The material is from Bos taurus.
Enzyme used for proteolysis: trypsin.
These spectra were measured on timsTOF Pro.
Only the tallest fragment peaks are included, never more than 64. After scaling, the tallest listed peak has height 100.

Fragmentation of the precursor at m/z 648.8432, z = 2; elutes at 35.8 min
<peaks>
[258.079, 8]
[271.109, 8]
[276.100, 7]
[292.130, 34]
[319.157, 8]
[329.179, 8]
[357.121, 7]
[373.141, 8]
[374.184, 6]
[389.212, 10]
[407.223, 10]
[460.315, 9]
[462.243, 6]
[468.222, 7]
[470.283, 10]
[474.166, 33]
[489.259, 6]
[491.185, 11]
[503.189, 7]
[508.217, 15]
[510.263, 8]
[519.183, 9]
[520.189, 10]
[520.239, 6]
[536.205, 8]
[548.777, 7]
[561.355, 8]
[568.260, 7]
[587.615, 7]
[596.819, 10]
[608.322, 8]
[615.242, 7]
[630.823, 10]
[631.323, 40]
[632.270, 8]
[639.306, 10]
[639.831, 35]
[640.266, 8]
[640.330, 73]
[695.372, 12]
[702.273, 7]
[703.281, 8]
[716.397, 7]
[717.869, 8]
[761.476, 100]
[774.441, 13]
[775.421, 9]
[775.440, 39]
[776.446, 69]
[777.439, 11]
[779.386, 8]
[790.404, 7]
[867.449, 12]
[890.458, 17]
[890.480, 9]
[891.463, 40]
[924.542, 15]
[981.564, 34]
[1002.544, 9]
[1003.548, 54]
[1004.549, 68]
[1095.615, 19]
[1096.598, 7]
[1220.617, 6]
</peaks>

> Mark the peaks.
761.476 -> y7; 640.330 -> precursor-NH3++; 639.831 -> precursor-H2O++; 981.564 -> y9; 1095.615 -> y10; 508.217 -> a5; 924.542 -> y8; 596.819 -> y11-NH3++; 519.183 -> b5-NH3; 460.315 -> y4; 561.355 -> y5; 632.270 -> b6-NH3; 373.141 -> b4; 536.205 -> b5

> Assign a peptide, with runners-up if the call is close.
SNNGYLSTVTIK
Confidence: near certain, 99%

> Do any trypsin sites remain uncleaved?
No missed sites.

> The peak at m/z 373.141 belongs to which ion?
The signal at m/z 373.141 corresponds to b4, namely the first 4 residues (SNNG), charge 1+.

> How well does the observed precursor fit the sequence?
The calculated m/z is 648.8433, so the error is -0.2 ppm.